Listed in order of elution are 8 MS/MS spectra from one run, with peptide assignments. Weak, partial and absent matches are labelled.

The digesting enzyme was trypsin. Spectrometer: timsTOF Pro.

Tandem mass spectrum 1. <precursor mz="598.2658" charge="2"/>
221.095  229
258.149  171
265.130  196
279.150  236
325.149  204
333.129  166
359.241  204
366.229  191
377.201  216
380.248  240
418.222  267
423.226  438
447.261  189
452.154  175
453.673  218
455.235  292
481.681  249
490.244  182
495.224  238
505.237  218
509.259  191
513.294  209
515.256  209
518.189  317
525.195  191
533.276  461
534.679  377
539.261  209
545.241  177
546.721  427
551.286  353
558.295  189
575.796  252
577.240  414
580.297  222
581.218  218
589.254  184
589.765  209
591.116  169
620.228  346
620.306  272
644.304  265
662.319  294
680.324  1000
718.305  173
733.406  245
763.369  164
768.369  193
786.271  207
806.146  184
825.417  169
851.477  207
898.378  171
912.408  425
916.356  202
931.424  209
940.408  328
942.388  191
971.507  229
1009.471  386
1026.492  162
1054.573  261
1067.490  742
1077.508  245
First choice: GEPS(-h2o)YEQFEK, leaning; else GEPSYE(-h2o)QFEK, doubtful
Localization is not certain.
Measured neutral mass: 1194.517 Da
Annotation for the leading candidate:
221.095  229 ?
258.149  171 y2-H2O
265.130  196 ?
279.150  236 ?
325.149  204 ?
333.129  166 ?
359.241  204 ?
366.229  191 ?
377.201  216 ?
380.248  240 ?
418.222  267 ?
423.226  438 y3
447.261  189 ?
452.154  175 ?
453.673  218 ?
455.235  292 ?
481.681  249 ?
490.244  182 ?
495.224  238 ?
505.237  218 y8(2+)
509.259  191 ?
513.294  209 ?
515.256  209 ?
518.189  317 ?
525.195  191 ?
533.276  461 y4-H2O
534.679  377 ?
539.261  209 ?
545.241  177 ?
546.721  427 ?
551.286  353 y4
558.295  189 ?
575.796  252 ?
577.240  414 ?
580.297  222 ?
581.218  218 ?
589.254  184 precursor-H2O(2+)
589.765  209 precursor-NH3(2+)
591.116  169 ?
620.228  346 ?
620.306  272 ?
644.304  265 ?
662.319  294 y5-H2O
680.324  1000 y5
718.305  173 ?
733.406  245 ?
763.369  164 ?
768.369  193 ?
786.271  207 ?
806.146  184 ?
825.417  169 ?
851.477  207 ?
898.378  171 ?
912.408  425 y7
916.356  202 ?
931.424  209 ?
940.408  328 ?
942.388  191 ?
971.507  229 ?
1009.471  386 y8
1026.492  162 ?
1054.573  261 ?
1067.490  742 ?
1077.508  245 ?

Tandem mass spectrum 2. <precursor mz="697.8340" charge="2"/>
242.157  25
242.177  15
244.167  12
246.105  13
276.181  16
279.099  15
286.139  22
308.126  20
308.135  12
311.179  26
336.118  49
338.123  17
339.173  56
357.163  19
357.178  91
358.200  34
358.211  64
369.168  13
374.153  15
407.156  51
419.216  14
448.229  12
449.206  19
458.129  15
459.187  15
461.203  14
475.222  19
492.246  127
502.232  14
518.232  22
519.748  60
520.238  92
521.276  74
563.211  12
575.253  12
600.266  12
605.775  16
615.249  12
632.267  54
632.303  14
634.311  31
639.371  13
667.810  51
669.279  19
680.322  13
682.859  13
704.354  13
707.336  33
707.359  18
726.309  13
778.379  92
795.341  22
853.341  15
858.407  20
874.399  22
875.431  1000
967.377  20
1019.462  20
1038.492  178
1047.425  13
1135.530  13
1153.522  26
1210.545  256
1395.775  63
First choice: AIGDYPAE(cam)YNPK, fairly confident
Measured neutral mass: 1393.653 Da
Annotation:
242.157  25 ?
242.177  15 ?
244.167  12 y2
246.105  13 ?
276.181  16 ?
279.099  15 int DY
286.139  22 int IGD
308.126  20 ?
308.135  12 ?
311.179  26 ?
336.118  49 int GDY
338.123  17 ?
339.173  56 ?
357.163  19 ?
357.178  91 b4
358.200  34 ?
358.211  64 y3
369.168  13 ?
374.153  15 ?
407.156  51 ?
419.216  14 ?
448.229  12 ?
449.206  19 int IGDY
458.129  15 ?
459.187  15 ?
461.203  14 ?
475.222  19 ?
492.246  127 a5
502.232  14 b5-H2O
518.232  22 ?
519.748  60 y8(2+)
520.238  92 b5
521.276  74 y4
563.211  12 ?
575.253  12 ?
600.266  12 ?
605.775  16 y10(2+)
615.249  12 ?
632.267  54 int PAE(cam)YN
632.303  14 ?
634.311  31 ?
639.371  13 ?
667.810  51 ?
669.279  19 ?
680.322  13 ?
682.859  13 ?
704.354  13 ?
707.336  33 y5
707.359  18 ?
726.309  13 ?
778.379  92 y6
795.341  22 ?
853.341  15 ?
858.407  20 y7-NH3
874.399  22 b8
875.431  1000 y7
967.377  20 ?
1019.462  20 b9-H2O
1038.492  178 y8
1047.425  13 ?
1135.530  13 ?
1153.522  26 y9
1210.545  256 y10
1395.775  63 ?

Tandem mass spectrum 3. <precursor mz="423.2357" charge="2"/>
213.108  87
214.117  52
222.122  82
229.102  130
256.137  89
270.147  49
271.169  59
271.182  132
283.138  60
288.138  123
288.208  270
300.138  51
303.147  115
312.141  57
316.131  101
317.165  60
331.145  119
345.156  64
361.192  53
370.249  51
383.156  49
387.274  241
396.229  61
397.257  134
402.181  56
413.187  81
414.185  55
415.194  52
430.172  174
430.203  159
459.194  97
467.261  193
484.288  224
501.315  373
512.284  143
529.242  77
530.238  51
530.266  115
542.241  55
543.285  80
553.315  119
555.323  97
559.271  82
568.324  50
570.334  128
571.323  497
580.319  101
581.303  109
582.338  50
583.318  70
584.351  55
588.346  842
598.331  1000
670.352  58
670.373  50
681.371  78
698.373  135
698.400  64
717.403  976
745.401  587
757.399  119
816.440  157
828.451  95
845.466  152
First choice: GAFS(-h2o)NVLR, leaning
Measured neutral mass: 844.457 Da
Annotation:
213.108  87 ?
214.117  52 ?
222.122  82 ?
229.102  130 ?
256.137  89 ?
270.147  49 ?
271.169  59 ?
271.182  132 ?
283.138  60 int S(-h2o)NV
288.138  123 ?
288.208  270 y2
300.138  51 ?
303.147  115 ?
312.141  57 ?
316.131  101 ?
317.165  60 ?
331.145  119 ?
345.156  64 b4
361.192  53 ?
370.249  51 y3-NH3
383.156  49 ?
387.274  241 y3
396.229  61 ?
397.257  134 ?
402.181  56 ?
413.187  81 ?
414.185  55 ?
415.194  52 ?
430.172  174 ?
430.203  159 ?
459.194  97 b5
467.261  193 ?
484.288  224 y4-NH3
501.315  373 y4
512.284  143 ?
529.242  77 ?
530.238  51 ?
530.266  115 ?
542.241  55 ?
543.285  80 ?
553.315  119 y5-NH3
555.323  97 ?
559.271  82 ?
568.324  50 ?
570.334  128 y5
571.323  497 ?
580.319  101 ?
581.303  109 ?
582.338  50 ?
583.318  70 ?
584.351  55 ?
588.346  842 ?
598.331  1000 ?
670.352  58 ?
670.373  50 ?
681.371  78 ?
698.373  135 ?
698.400  64 ?
717.403  976 y6
745.401  587 ?
757.399  119 ?
816.440  157 ?
828.451  95 ?
845.466  152 precursor

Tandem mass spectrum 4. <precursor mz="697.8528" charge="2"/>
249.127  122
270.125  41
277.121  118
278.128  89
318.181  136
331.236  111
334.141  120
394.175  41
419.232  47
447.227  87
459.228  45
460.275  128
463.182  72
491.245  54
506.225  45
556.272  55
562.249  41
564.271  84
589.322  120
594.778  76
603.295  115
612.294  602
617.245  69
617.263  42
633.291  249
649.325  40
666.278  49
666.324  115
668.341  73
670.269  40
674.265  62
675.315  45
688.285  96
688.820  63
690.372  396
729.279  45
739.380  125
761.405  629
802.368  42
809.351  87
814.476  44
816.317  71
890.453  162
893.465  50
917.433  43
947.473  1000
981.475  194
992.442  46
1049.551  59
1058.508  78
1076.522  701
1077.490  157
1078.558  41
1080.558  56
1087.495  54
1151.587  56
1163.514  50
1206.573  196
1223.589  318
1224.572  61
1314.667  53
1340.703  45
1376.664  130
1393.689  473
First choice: AVFEGEATEEALK as its M+1 isotope, confident
Measured neutral mass: 1393.691 Da (M+1 peak)
Annotation:
249.127  122 int FE-CO
270.125  41 ?
277.121  118 int FE
278.128  89 ?
318.181  136 b3
331.236  111 y3
334.141  120 int FEG
394.175  41 ?
419.232  47 a4
447.227  87 b4
459.228  45 ?
460.275  128 y4
463.182  72 int FEGE
491.245  54 ?
506.225  45 ?
556.272  55 ?
562.249  41 ?
564.271  84 ?
589.322  120 y5
594.778  76 ?
603.295  115 y11-H2O(2+)
612.294  602 y11(2+)
617.245  69 ?
617.263  42 ?
633.291  249 b6
649.325  40 ?
666.278  49 ?
666.324  115 ?
668.341  73 ?
670.269  40 ?
674.265  62 ?
675.315  45 ?
688.285  96 ?
688.820  63 ?
690.372  396 y6
729.279  45 ?
739.380  125 ?
761.405  629 y7
802.368  42 ?
809.351  87 ?
814.476  44 ?
816.317  71 ?
890.453  162 y8
893.465  50 ?
917.433  43 ?
947.473  1000 y9
981.475  194 ?
992.442  46 ?
1049.551  59 ?
1058.508  78 y10-H2O
1076.522  701 y10
1077.490  157 ?
1078.558  41 ?
1080.558  56 ?
1087.495  54 ?
1151.587  56 ?
1163.514  50 ?
1206.573  196 y11-NH3
1223.589  318 y11
1224.572  61 ?
1314.667  53 ?
1340.703  45 ?
1376.664  130 ?
1393.689  473 precursor

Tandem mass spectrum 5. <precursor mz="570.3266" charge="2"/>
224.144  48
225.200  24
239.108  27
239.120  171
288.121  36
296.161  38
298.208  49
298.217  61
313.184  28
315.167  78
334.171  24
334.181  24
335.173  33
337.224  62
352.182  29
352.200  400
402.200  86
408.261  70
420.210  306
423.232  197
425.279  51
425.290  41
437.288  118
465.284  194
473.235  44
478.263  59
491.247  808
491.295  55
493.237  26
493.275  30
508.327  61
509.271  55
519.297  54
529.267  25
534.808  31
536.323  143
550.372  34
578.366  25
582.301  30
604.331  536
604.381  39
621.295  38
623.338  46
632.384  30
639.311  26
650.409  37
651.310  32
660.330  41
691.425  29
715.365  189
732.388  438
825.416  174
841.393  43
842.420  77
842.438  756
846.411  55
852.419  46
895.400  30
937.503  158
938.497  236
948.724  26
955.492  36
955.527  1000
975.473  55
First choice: unassigned
Measured neutral mass: 1138.639 Da

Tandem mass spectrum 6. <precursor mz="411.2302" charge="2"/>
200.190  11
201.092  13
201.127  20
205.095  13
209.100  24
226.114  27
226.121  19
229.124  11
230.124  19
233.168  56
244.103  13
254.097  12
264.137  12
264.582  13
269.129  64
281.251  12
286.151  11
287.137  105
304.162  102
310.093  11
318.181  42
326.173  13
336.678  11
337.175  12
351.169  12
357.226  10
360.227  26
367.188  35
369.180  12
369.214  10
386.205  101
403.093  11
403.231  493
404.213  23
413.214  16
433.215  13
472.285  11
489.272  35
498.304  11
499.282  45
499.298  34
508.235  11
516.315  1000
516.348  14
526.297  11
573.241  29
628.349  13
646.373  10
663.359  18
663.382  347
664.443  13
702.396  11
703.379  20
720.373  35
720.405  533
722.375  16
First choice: TGFIVER, confident
Measured neutral mass: 820.446 Da; Specificity: one end was not made by the enzyme
Annotation:
200.190  11 ?
201.092  13 ?
201.127  20 ?
205.095  13 ?
209.100  24 ?
226.114  27 ?
226.121  19 ?
229.124  11 ?
230.124  19 ?
233.168  56 ?
244.103  13 ?
254.097  12 ?
264.137  12 ?
264.582  13 ?
269.129  64 ?
281.251  12 ?
286.151  11 y2-H2O
287.137  105 y2-NH3
304.162  102 y2
310.093  11 ?
318.181  42 int GFI
326.173  13 ?
336.678  11 ?
337.175  12 ?
351.169  12 ?
357.226  10 ?
360.227  26 int FIV
367.188  35 ?
369.180  12 ?
369.214  10 ?
386.205  101 y3-NH3
403.093  11 ?
403.231  493 y3
404.213  23 ?
413.214  16 ?
433.215  13 ?
472.285  11 ?
489.272  35 int FIVE
498.304  11 y4-H2O
499.282  45 ?
499.298  34 ?
508.235  11 ?
516.315  1000 y4
516.348  14 ?
526.297  11 ?
573.241  29 ?
628.349  13 ?
646.373  10 ?
663.359  18 ?
663.382  347 y5
664.443  13 ?
702.396  11 y6-H2O
703.379  20 y6-NH3
720.373  35 ?
720.405  533 y6
722.375  16 ?

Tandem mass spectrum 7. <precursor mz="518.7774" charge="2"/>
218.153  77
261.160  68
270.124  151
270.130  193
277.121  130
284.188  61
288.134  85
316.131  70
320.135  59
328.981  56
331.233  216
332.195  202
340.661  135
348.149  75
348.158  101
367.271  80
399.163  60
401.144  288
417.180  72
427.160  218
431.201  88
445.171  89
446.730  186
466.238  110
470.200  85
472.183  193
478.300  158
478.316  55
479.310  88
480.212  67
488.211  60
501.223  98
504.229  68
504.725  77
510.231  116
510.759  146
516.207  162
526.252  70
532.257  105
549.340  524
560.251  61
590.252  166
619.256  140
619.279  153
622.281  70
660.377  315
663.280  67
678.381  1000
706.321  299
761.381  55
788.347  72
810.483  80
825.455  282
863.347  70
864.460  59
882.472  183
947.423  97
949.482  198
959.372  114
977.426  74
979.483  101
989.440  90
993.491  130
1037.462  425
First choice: AT(-h2o)GFEAFLAK, fairly confident
Measured neutral mass: 1035.540 Da
Annotation:
218.153  77 y2
261.160  68 ?
270.124  151 int T(-h2o)GF-H2O
270.130  193 ?
277.121  130 ?
284.188  61 ?
288.134  85 int T(-h2o)GF
316.131  70 ?
320.135  59 ?
328.981  56 ?
331.233  216 y3
332.195  202 int AFL
340.661  135 ?
348.149  75 ?
348.158  101 int FEA
367.271  80 ?
399.163  60 ?
401.144  288 ?
417.180  72 int T(-h2o)GFE
427.160  218 ?
431.201  88 ?
445.171  89 ?
446.730  186 ?
466.238  110 ?
470.200  85 b5-H2O
472.183  193 ?
478.300  158 y4
478.316  55 ?
479.310  88 ?
480.212  67 ?
488.211  60 b5
501.223  98 ?
504.229  68 ?
504.725  77 ?
510.231  116 ?
510.759  146 ?
516.207  162 ?
526.252  70 ?
532.257  105 ?
549.340  524 y5
560.251  61 ?
590.252  166 ?
619.256  140 ?
619.279  153 ?
622.281  70 ?
660.377  315 y6-H2O
663.280  67 ?
678.381  1000 y6
706.321  299 b7
761.381  55 ?
788.347  72 ?
810.483  80 ?
825.455  282 y7
863.347  70 ?
864.460  59 y8-H2O
882.472  183 y8
947.423  97 ?
949.482  198 ?
959.372  114 ?
977.426  74 ?
979.483  101 ?
989.440  90 ?
993.491  130 ?
1037.462  425 ?

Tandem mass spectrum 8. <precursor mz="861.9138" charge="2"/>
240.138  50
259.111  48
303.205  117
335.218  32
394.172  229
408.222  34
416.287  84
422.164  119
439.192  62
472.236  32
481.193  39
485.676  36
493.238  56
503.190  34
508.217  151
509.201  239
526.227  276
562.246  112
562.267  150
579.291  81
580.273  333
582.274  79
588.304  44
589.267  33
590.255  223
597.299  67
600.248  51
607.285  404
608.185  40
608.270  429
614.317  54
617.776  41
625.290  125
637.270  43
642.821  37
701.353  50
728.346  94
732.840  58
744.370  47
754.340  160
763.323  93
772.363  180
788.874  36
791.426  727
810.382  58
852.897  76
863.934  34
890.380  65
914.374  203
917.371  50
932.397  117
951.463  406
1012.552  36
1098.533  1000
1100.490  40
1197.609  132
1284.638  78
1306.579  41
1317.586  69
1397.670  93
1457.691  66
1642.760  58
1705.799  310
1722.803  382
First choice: D(-h2o)GLGNSVFC(cam)PDYLVGK, fairly confident
Measured neutral mass: 1721.813 Da
Annotation:
240.138  50 a3
259.111  48 ?
303.205  117 y3
335.218  32 ?
394.172  229 ?
408.222  34 ?
416.287  84 y4
422.164  119 b5-NH3
439.192  62 b5
472.236  32 ?
481.193  39 ?
485.676  36 ?
493.238  56 ?
503.190  34 ?
508.217  151 b6-H2O
509.201  239 b6-NH3
526.227  276 b6
562.246  112 ?
562.267  150 ?
579.291  81 ?
580.273  333 ?
582.274  79 ?
588.304  44 int PDYLV
589.267  33 ?
590.255  223 ?
597.299  67 a7
600.248  51 ?
607.285  404 b7-H2O
608.185  40 ?
608.270  429 b7-NH3
614.317  54 ?
617.776  41 ?
625.290  125 b7
637.270  43 ?
642.821  37 y11(2+)
701.353  50 ?
728.346  94 y13(2+)
732.840  58 ?
744.370  47 a8
754.340  160 b8-H2O
763.323  93 ?
772.363  180 b8
788.874  36 ?
791.426  727 y7
810.382  58 ?
852.897  76 precursor-H2O(2+)
863.934  34 ?
890.380  65 ?
914.374  203 b9-H2O
917.371  50 ?
932.397  117 b9
951.463  406 y8
1012.552  36 ?
1098.533  1000 y9
1100.490  40 ?
1197.609  132 y10
1284.638  78 y11
1306.579  41 ?
1317.586  69 ?
1397.670  93 ?
1457.691  66 ?
1642.760  58 ?
1705.799  310 ?
1722.803  382 ?